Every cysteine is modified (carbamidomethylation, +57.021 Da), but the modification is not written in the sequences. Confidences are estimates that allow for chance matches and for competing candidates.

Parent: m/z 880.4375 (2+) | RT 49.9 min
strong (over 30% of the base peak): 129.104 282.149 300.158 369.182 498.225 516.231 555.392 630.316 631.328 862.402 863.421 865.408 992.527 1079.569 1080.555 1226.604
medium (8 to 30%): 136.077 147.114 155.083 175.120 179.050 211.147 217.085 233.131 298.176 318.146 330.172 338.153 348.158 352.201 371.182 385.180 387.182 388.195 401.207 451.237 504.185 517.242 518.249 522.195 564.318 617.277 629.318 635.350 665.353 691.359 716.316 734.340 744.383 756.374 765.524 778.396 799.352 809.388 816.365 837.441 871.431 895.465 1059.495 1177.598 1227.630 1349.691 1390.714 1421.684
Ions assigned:
147.11,y1 +K
691.36,y6
778.40,y7 +S
992.53,y9 +LT
1079.57,y10 +S
1226.60,y11 +F
217.09,b2 +SE
129.10,y1-H2O
862.40,y8-NH3
871.43,parent-H2O(2+)
136.08,Imm-Y
Best hit: SEGPYFSLTSTEQSVK
Estimated probability: 90%
Modified residues: none; Calculated mass: 1758.8312 Da; Mass error: +16.6 ppm; Backbone bonds with an ion: 7 of 15; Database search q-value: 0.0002; Observed mass: 1758.860 Da; Stretches of unproven order: S1-E2, G3-Y5, L8-T9, T11-V15

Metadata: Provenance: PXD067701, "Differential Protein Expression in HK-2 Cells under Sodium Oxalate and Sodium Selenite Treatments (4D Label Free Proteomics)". This sample is of Homo sapiens origin. Sample conditions: strain: HK-2; material: cells. The sample was digested using trypsin. Fragmentation was carried out by HCD, with Q Exactive as the instrument.